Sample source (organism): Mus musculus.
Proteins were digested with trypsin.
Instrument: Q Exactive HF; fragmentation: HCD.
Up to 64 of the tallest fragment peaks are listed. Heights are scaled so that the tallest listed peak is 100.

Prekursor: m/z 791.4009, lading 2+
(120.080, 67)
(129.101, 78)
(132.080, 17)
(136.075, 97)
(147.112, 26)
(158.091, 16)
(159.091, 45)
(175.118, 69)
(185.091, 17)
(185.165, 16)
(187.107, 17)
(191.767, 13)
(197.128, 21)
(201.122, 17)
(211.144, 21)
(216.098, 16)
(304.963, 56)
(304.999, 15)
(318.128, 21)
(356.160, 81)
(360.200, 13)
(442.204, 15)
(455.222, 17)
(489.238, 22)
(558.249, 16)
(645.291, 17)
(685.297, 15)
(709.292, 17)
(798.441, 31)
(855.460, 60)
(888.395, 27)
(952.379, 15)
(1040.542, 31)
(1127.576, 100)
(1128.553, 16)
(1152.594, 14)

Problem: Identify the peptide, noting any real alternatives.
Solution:
1. [Gln->pyro-Glu]-QMLVSGQGPLVENAR (0.99)

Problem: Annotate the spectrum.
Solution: 175.118 -> y(1)+ | 360.200 -> y(3)+ | 489.238 -> y(4)+ | 798.441 -> y(7)+ | 855.460 -> y(8)+ | 1040.542 -> y(10)+ | 1127.576 -> y(11)+ | 356.160 -> b(3)+ | 455.222 -> b(4)+ | 158.091 -> y(1)-NH3+

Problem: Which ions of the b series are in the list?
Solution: b3 and b4.